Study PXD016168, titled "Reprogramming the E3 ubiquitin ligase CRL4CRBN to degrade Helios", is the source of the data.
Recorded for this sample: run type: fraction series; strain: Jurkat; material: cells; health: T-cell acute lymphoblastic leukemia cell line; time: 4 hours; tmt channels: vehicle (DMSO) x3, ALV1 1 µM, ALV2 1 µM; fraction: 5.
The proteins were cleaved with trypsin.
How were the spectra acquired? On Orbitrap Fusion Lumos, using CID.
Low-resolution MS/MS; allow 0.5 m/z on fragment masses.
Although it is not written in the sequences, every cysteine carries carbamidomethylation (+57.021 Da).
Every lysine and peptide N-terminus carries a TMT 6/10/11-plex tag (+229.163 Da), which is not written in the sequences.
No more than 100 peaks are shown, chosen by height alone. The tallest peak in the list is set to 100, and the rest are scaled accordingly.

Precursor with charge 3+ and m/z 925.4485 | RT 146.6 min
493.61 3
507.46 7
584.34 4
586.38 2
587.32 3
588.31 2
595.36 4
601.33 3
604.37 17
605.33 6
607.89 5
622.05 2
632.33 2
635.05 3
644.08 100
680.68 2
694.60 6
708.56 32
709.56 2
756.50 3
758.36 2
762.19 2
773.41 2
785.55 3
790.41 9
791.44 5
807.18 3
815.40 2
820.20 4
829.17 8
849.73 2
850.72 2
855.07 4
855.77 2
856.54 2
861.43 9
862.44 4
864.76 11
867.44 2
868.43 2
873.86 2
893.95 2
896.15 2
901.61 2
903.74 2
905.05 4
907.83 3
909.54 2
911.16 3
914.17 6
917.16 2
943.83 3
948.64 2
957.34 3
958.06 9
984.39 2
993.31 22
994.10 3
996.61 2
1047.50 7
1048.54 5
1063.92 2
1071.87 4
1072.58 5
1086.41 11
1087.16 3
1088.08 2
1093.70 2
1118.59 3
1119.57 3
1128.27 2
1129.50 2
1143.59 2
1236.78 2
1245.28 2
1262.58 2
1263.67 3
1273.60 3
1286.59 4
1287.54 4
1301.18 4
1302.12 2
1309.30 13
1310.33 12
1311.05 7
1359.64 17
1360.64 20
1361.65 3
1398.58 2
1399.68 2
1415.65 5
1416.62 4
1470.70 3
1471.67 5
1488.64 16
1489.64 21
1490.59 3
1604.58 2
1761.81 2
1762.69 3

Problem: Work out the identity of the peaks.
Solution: 604.37 y5, 790.41 y6 +W, 861.43 y7 +A, 1047.50 y8 +W, 1118.59 y9 +A, 1262.58 y11 +GS, 1359.64 y12 +P, 1488.64 y13 +E, 1761.81 y16 +GTD, 601.33 b4, 1286.59 b10, 644.08 b10^2, 1415.65 b11 +E, 708.56 b11^2, 785.55 b13^2 +PG, 829.17 b14^2 +S, 864.76 b15^2 +A, 993.31 b17^2 +WA, 1086.41 b18^2 +W, 587.32 y5-NH3, 773.41 y6-NH3, 1470.70 y13-H2O, 1471.67 y13-NH3, 584.34 b4-NH3, 1143.59 a9, 605.33 y5 13C, 791.44 y6 13C, 862.44 y7 13C, 1048.54 y8 13C, 1287.54 b10 13C, 1416.62 b11 13C

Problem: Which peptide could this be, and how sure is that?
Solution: GASRPWEGTDEPGSAWAWPGFQR - 0.99

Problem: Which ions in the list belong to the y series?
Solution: y5, y6, y7, y8, y9, y11, y12, y13 and y16.

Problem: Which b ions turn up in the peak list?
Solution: b4, b10, b11, b13, b14, b15, b17 and b18.

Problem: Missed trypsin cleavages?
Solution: Zero.

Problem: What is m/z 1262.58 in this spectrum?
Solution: That's y11 at m/z 1262.58, in other words the last 11 residues (GSAWAWPGFQR), charge 1+.